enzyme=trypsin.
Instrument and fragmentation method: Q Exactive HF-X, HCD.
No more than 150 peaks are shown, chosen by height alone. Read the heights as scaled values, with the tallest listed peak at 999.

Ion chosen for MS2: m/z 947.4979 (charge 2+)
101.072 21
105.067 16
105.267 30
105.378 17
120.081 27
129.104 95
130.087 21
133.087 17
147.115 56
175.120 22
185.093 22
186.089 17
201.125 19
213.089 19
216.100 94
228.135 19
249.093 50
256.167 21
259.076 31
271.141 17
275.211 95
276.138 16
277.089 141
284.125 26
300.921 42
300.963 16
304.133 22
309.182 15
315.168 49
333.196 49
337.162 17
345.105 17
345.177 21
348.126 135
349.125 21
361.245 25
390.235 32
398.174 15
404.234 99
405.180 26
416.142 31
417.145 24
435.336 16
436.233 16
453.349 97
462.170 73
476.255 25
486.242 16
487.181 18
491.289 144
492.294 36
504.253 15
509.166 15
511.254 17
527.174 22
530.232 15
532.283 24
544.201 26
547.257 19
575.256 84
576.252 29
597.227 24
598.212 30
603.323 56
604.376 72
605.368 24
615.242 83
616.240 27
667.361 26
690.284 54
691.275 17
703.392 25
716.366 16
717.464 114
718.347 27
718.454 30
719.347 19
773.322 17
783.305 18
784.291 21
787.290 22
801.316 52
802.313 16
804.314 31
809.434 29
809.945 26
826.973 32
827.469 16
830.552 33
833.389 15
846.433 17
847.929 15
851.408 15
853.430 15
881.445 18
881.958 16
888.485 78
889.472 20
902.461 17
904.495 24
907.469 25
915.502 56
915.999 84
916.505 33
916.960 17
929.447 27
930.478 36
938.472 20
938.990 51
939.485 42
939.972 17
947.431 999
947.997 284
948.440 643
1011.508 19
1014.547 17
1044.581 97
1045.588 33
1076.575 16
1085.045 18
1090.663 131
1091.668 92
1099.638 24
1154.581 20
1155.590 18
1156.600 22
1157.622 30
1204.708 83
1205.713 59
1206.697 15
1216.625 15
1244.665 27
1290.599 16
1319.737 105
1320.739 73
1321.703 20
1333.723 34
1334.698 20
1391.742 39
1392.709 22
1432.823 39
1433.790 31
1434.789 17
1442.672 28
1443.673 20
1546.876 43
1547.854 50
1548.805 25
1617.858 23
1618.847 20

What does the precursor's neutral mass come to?
(m/z − 1.00728) × 2 = 1892.981 Da.

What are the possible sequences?
M[Oxidation]EANLDNPYILITDKK
Probability: 99%

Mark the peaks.
129.104 (y1-H2O), 130.087 (y1-NH3), 147.115 (y1), 213.089 (b2-CH4SO), 249.093 (a2), 259.076 (b2-H2O), 275.211 (y2), 277.089 (b2), 284.125 (b3-CH4SO), 348.126 (b3), 390.235 (y3), 398.174 (b4-CH4SO), 462.170 (b4), 491.289 (y4), 492.294 (y4 isotope), 511.254 (b5-CH4SO), 575.256 (b5), 604.376 (y5), 690.284 (b6), 717.464 (y6), 830.552 (y7), 915.502 (prec-CH4SO++), 915.999 (prec-CH4SO++ isotope), 916.505 (prec-CH4SO++ 2nd isotope), 938.990 (prec-NH3++), 939.485 (prec-NH3++ isotope), 1090.663 (y9), 1091.668 (y9 isotope), 1204.708 (y10), 1205.713 (y10 isotope), 1319.737 (y11), 1320.739 (y11 isotope), 1432.823 (y12), 1546.876 (y13)

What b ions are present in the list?
b2, b3, b4, b5 and b6.

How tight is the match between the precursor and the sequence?
Since the calculated m/z is 947.4850, the error works out to +13.7 ppm.

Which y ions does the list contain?
y1, y2, y3, y4, y5, y6, y7, y9, y10, y11, y12 and y13.

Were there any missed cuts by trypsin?
1, C-terminal to K15.